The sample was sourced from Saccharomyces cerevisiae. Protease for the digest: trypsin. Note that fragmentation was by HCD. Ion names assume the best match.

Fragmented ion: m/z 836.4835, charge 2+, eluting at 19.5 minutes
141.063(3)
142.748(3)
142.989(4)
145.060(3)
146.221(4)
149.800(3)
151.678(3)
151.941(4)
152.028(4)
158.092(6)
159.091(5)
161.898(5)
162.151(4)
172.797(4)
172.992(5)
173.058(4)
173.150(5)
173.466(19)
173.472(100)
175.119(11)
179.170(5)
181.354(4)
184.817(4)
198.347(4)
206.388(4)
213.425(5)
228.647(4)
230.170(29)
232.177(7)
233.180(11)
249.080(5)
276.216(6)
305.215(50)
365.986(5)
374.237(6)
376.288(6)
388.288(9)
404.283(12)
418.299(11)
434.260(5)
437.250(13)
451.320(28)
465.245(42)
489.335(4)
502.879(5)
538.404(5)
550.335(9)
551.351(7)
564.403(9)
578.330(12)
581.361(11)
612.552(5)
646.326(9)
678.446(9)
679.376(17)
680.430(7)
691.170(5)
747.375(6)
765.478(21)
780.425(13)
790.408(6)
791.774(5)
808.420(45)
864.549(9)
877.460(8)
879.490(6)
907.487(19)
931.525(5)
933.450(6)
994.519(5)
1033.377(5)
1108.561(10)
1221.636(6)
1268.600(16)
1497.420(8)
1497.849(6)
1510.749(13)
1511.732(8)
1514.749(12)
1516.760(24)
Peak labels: y1 +K[iTRAQ8plex] at 451.320 | y2 +L at 564.403 | y3 +N at 678.446 | y4 +S at 765.478 | y5 +V at 864.549 | b1 +[iTRAQ8plex]-C[Carbamidomethyl] at 465.245 | b2 +L at 578.330 | b3 +T at 679.376 | b4 +E at 808.420 | b5 +V at 907.487 | b6 +S at 994.519 | b7 +N at 1108.561 | b8 +L at 1221.636 | y4-H2O²⁺ at 374.237 | b4-H2O at 790.408 | a1 at 437.250 | a2 at 550.335 | a4 at 780.425 | a5 at 879.490 | intact tag at 305.215
Assignment: [iTRAQ8plex]-C[Carbamidomethyl]LTEVSNLK[iTRAQ8plex], almost certain, 99%
Chemical formula: C58[13C]14H126N18[15N]2O22S; Theoretical neutral mass: 1670.9487 Da; Matched intensity: 39%; Backbone bonds with an ion: 8 of 8; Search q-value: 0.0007; Protein match: Exportin-1 (CRM1, P30822); Residues: 255-263; Protein's organism: Saccharomyces cerevisiae; Observed mass: 1670.952 Da; Order not fixed by the main ion series: none